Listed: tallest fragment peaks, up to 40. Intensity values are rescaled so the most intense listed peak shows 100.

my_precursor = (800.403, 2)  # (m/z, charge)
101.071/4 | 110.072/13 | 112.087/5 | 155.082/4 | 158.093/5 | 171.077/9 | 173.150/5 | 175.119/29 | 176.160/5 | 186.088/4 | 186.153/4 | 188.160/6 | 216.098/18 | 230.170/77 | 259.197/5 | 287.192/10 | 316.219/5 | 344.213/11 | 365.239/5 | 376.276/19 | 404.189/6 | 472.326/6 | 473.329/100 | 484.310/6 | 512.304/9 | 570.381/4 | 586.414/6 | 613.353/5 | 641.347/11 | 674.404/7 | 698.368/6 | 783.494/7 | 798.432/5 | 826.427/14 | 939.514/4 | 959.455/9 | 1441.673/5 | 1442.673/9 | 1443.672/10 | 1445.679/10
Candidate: (tmt)-GGPAEGQLQENDR
Conf.: very high, 99%
Mods: a TMT 6/10/11-plex tag on the N-terminus; Elemental formula: C62[13C]4H107N20[15N]O25; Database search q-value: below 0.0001; Protein's organism: Mus musculus
Fragment assignments:
101.071/4 imm(Q) | 110.072/13 n/a | 112.087/5 imm(R-NH3) | 155.082/4 n/a | 158.093/5 y1-NH3 | 171.077/9 n/a | 173.150/5 n/a | 175.119/29 y1 | 176.160/5 n/a | 186.088/4 n/a | 186.153/4 n/a | 188.160/6 n/a | 216.098/18 n/a | 230.170/77 cleaved tag | 259.197/5 a1 | 287.192/10 b1 | 316.219/5 a2 | 344.213/11 b2 | 365.239/5 n/a | 376.276/19 n/a | 404.189/6 y3 | 472.326/6 n/a | 473.329/100 n/a | 484.310/6 a4 | 512.304/9 b4 | 570.381/4 n/a | 586.414/6 n/a | 613.353/5 a5 | 641.347/11 b5 | 674.404/7 n/a | 698.368/6 b6 | 783.494/7 n/a | 798.432/5 a7 | 826.427/14 b7 | 939.514/4 b8 | 959.455/9 y8 | 1441.673/5 n/a | 1442.673/9 n/a | 1443.672/10 n/a | 1445.679/10 n/a

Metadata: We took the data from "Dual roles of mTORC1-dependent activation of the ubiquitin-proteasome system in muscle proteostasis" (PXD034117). Sampled organism(s): Mus musculus. Digestion: trypsin. Data acquired on Q Exactive HF.